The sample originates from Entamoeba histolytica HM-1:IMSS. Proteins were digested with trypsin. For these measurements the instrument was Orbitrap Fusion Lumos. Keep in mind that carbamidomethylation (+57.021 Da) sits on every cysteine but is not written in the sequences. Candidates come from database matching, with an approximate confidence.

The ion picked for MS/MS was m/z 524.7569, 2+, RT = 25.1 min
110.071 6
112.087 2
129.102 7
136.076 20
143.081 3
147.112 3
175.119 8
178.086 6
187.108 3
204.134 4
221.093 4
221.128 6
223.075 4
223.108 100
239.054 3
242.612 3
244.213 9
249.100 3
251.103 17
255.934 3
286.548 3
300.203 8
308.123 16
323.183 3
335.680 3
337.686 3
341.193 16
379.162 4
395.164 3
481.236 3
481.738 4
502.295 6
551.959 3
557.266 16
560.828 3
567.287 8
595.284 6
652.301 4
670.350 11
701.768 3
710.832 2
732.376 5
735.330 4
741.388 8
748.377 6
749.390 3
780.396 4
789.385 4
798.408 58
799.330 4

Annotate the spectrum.
110.071 → immonium H
129.102 → y1-18
136.076 → immonium Y
147.112 → y1
187.108 → y2-17
204.134 → y2
221.093 → internal-YG
223.108 → a2
251.103 → b2
308.123 → b3
323.183 → y3-18
335.680 → y6^2+
341.193 → y3
379.162 → b4
481.236 → y9^2+
557.266 → y5
670.350 → y6
741.388 → y7
780.396 → y8-18
798.408 → y8

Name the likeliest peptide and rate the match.
SYGALSEHGK
Est. probability: 0.99

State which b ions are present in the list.
b2, b3 and b4.